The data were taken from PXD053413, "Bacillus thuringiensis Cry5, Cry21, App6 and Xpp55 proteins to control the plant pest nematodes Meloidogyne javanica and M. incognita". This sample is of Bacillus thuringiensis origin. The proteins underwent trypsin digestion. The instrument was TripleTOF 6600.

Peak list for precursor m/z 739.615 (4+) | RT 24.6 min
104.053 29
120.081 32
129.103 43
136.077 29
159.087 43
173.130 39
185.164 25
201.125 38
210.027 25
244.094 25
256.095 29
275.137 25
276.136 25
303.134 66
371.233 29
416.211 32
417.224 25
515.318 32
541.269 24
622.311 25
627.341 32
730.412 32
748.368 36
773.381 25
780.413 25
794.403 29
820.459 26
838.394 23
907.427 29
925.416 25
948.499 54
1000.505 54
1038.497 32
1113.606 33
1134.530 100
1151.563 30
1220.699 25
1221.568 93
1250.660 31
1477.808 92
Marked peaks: y9 1134.530; y10 1221.568; imm. F 120.081; b9 1038.497; b10 1151.563; b3-H2O 256.095; imm. Y 136.077; y6 794.403; y4 622.311; b8 925.416; b7 838.394
Peptide candidates:
1. DASIWHQSLIGAVENISPNETAYFHR (0.90)
Modified residues: none | Calculated monoisotopic mass: 2954.4311 Da | Observed mass: 2954.431 Da | Stretches of unproven order: D1-Q7, G11-I16, P18-E20, T21-A22, Y23-R26